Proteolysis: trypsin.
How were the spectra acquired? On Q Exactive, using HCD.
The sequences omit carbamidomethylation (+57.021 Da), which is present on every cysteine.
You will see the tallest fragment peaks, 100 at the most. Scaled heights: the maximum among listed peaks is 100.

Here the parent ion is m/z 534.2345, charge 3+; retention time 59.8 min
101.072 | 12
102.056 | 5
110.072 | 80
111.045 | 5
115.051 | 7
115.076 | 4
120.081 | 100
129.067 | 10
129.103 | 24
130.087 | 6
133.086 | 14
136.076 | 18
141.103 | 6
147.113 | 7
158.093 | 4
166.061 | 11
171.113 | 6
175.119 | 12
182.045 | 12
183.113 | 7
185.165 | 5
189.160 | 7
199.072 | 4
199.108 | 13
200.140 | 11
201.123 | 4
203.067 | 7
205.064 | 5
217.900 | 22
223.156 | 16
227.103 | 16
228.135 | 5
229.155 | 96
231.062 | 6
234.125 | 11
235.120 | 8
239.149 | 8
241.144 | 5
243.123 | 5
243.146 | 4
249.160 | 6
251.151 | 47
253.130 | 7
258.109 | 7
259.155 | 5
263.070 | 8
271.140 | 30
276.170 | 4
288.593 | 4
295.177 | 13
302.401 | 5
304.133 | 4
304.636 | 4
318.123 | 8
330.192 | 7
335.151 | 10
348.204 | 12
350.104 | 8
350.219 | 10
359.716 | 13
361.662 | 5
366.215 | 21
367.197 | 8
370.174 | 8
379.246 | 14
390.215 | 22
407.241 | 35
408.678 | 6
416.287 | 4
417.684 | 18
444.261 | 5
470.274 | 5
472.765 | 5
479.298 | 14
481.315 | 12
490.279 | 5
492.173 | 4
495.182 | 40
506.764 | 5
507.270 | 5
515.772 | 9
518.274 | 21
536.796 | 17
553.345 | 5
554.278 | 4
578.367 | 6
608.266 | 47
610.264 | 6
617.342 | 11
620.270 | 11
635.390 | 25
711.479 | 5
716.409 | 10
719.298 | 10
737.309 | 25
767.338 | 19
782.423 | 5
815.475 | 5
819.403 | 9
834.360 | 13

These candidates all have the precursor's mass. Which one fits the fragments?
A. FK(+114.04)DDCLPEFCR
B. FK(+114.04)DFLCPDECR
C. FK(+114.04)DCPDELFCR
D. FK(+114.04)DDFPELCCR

D; FK(+114.04)DDFPELCCR. Matching b and y ions: 4 for A, 3 for B, 3 for C and 11 for D.

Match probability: 0.99
Identified fragments: 120.081 imm(F); 608.266 y4; 495.182 y3; 737.309 y5; 390.215 b2; 767.338 b5; 417.684 y6++; 834.360 y6; 175.119 y1; 620.270 b4; 719.298 y5-H2O; 335.151 y2; 318.123 y2-NH3; 408.678 y6-H2O++; 102.056 imm(E); 158.093 y1-NH3; 304.636 y4++